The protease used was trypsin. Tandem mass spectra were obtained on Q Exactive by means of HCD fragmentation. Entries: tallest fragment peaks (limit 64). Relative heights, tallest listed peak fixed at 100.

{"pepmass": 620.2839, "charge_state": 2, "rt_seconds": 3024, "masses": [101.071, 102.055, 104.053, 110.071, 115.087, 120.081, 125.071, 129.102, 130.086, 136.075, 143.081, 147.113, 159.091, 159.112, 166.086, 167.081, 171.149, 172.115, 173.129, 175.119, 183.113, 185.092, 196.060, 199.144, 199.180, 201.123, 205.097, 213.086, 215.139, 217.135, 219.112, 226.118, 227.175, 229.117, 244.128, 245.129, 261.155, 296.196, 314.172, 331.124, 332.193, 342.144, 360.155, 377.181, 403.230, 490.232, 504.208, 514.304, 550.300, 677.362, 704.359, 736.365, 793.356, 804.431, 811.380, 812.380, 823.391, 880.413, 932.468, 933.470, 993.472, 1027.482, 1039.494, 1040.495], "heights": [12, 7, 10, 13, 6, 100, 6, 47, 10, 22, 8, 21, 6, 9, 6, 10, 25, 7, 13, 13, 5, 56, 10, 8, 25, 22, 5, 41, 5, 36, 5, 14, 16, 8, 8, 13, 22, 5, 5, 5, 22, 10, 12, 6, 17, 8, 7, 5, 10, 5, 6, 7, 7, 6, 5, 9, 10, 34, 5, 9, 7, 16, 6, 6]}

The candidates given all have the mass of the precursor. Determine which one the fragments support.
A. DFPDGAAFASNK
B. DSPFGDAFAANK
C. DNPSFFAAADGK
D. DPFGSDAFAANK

It is D, DPFGSDAFAANK. b and y ions matched to peaks: 4 for A, 7 for B, 1 for C and 12 for D.

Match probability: 0.99
Annotated peaks:
mz,ion
115.087,int. AA-CO
120.081,imm. F
129.102,y1-H2O
130.086,y1-NH3
143.081,int. AA
147.113,y1
185.092,a2
205.097,int. FG
213.086,b2
217.135,int. PF-CO
219.112,int. AF
244.128,y2-NH3
245.129,int. PF
261.155,y2
331.124,int. GSDA
332.193,y3
342.144,b3-H2O
360.155,b3
403.230,y4
504.208,b5
550.300,y5
736.365,y7
823.391,y8
880.413,y9
1027.482,y10